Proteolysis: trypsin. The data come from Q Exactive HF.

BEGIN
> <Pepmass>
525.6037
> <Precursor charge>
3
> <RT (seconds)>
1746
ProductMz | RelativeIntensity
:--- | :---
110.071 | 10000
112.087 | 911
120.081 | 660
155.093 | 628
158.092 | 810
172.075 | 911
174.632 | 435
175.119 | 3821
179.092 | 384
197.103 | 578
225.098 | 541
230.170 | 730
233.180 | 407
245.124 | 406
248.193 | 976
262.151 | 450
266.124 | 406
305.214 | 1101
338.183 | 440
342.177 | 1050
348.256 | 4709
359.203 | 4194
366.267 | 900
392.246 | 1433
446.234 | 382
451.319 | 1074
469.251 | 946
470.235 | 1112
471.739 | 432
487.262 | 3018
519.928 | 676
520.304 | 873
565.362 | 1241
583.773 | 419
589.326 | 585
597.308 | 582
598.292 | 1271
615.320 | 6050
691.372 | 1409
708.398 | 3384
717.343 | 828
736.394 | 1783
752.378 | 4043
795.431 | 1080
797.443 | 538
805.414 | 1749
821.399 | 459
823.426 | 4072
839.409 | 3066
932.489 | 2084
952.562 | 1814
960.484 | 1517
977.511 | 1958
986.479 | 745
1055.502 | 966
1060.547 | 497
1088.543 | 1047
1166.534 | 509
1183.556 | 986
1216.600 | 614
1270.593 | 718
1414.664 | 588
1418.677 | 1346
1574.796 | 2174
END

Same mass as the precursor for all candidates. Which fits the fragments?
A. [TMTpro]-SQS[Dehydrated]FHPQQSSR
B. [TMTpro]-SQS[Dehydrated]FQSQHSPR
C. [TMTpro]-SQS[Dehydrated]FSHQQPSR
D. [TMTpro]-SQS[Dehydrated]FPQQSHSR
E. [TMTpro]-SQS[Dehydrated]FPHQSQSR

C = [TMTpro]-SQS[Dehydrated]FSHQQPSR.

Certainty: 90%
Interpreted peaks:
* 175.119 = y1
* 262.151 = y2
* 359.203 = y3
* 487.262 = y4
* 615.320 = y5
* 752.378 = y6
* 839.409 = y7
* 986.479 = y8
* 1055.502 = y9
* 1183.556 = y10
* 392.246 = b1
* 520.304 = b2
* 589.326 = b3
* 736.394 = b4
* 823.426 = b5
* 960.484 = b6
* 1088.543 = b7
* 1216.600 = b8
* 158.092 = y1-NH3
* 245.124 = y2-NH3
* 342.177 = y3-NH3
* 469.251 = y4-H2O
* 470.235 = y4-NH3
* 597.308 = y5-H2O
* 598.292 = y5-NH3
* 821.399 = y7-H2O
* 1166.534 = y10-NH3
* 583.773 = y10-NH3++
* 805.414 = b5-H2O
* 471.739 = b6-H2O++
* 708.398 = a4
* 795.431 = a5
* 932.489 = a6
* 1060.547 = a7
* 519.928 = precursor-NH3+++
* 1574.796 = precursor
* 197.103 = int(SH-CO)
* 225.098 = int(SH)
* 266.124 = int(HQ)
* 110.071 = immonium H
* 112.087 = immonium R-NH3
* 120.081 = immonium F
* 305.214 = whole tag